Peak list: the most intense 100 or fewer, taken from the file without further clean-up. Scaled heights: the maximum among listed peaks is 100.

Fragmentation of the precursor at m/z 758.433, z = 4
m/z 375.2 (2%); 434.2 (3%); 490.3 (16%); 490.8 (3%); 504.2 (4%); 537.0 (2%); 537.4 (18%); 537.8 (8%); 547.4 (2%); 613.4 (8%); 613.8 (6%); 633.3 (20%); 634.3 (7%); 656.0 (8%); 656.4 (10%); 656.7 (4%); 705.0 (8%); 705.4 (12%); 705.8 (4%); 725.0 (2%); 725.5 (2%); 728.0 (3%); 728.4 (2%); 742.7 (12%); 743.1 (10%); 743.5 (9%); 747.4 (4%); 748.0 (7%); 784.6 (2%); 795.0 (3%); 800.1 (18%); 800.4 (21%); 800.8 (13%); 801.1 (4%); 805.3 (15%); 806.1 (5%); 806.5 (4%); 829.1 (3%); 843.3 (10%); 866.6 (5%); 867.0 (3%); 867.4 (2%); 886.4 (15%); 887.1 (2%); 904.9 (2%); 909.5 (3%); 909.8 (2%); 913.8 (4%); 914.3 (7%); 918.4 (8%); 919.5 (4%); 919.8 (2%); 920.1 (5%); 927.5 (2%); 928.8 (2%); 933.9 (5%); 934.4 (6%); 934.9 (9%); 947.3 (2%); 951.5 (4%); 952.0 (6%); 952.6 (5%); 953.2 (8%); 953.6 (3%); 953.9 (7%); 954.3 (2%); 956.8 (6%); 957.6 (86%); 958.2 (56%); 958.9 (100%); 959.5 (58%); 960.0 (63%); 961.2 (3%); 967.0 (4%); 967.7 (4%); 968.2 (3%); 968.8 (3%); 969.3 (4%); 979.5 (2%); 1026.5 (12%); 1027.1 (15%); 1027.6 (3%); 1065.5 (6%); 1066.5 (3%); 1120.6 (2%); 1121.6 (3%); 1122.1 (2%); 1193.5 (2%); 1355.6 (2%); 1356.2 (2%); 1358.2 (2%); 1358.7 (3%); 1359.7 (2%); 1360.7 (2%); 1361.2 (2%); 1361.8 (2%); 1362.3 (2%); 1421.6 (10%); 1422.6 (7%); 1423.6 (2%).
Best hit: [TMTpro]-ELK[TMTpro]PTK[TMTpro]PMQFLGDEETVR (confident)
Modifications: a TMTpro tag on the N-terminus, a TMTpro tag on K3 and a TMTpro tag on K6
Formula: C117[13C]21H227N27[15N]6O39S
Calculated monoisotopic mass: 3029.7041 Da
Share of listed intensity explained: 23%
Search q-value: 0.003
Taxon: Macaca mulatta
Precursor neutral mass: 3029.703 Da
Annotation:
* 375.2 = y3
* 504.2 = y4
* 633.3 = y5
* 805.3 = y7
* 918.4 = y8
* 1065.5 = y9
* 1193.5 = y10
* 1421.6 = y12
* 1026.5 = y15(2+)
* 434.2 = b1
* 547.4 = b2
* 979.5 = b3
* 490.3 = b3(2+)
* 656.4 = b9(3+)
* 705.4 = b10(3+)
* 743.1 = b11(3+)
* 800.4 = b13(3+)
* 843.3 = b14(3+)
* 886.4 = b15(3+)
* 953.2 = b17(3+)
* 634.3 = y5 M+1
* 919.5 = y8 M+1
* 1066.5 = y9 M+1
* 1422.6 = y12 M+1

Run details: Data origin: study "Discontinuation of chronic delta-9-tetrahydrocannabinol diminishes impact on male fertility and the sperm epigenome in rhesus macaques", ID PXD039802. Source species: Macaca mulatta. The sample: run type: fraction series; material: seminal fluid; mixed conditions: pre-THC, moderate THC, heavy THC and post-discontinuation samples plus pooled reference. enzyme=trypsin. Acquisition was done on Orbitrap Fusion. Fragment masses are of low resolution, good to about 0.5 m/z.